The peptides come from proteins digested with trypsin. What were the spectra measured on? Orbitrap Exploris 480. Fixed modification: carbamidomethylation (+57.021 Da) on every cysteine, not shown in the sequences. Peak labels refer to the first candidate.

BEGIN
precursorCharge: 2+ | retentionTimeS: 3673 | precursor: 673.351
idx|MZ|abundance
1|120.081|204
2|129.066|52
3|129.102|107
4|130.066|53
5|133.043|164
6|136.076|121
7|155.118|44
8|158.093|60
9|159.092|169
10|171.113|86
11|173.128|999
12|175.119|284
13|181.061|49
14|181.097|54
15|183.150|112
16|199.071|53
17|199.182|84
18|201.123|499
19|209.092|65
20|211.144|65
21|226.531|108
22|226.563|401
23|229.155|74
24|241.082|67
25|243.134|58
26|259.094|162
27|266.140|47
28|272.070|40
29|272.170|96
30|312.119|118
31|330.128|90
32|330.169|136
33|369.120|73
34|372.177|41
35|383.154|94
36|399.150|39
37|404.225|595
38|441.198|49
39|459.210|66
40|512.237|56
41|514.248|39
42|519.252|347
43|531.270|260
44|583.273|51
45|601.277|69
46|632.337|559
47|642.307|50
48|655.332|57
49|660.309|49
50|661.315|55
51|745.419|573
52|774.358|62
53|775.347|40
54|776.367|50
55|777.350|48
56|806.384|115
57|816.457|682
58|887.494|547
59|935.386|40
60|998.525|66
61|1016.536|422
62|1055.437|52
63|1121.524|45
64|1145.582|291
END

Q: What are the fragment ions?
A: 175.12 (y1+); 404.23 (y4+); 519.25 (y5+); 632.34 (y6+); 745.42 (y7+); 816.46 (y8+); 887.49 (y9+); 1016.54 (y10+); 1145.58 (y11+); 201.12 (b2+); 330.17 (b3+); 459.21 (b4+); 601.28 (b6+); 158.09 (y1-NH3+); 998.53 (y10-H2O+); 441.20 (b4-H2O+); 512.24 (b5-H2O+); 583.27 (b6-H2O+); 173.13 (a2+); 129.07 (internal-GA); 241.08 (internal-EE-H2O); 243.13 (internal-LE); 259.09 (internal-EE); 312.12 (internal-EEA-H2O); 330.13 (internal-EEA); 372.18 (internal-LEE)

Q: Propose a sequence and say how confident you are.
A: SLEEAALIDGATR (near certain)

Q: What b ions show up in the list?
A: b2, b3, b4 and b6.

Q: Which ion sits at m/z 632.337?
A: The annotation at m/z 632.337 is y6+, which stands for the last 6 residues (IDGATR), charge 1+.

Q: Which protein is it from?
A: ABC transporter permease (CBS1_02375, A0ABX5QQS1), residues 693 to 705.

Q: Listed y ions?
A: y1, y4, y5, y6, y7, y8, y9, y10 and y11.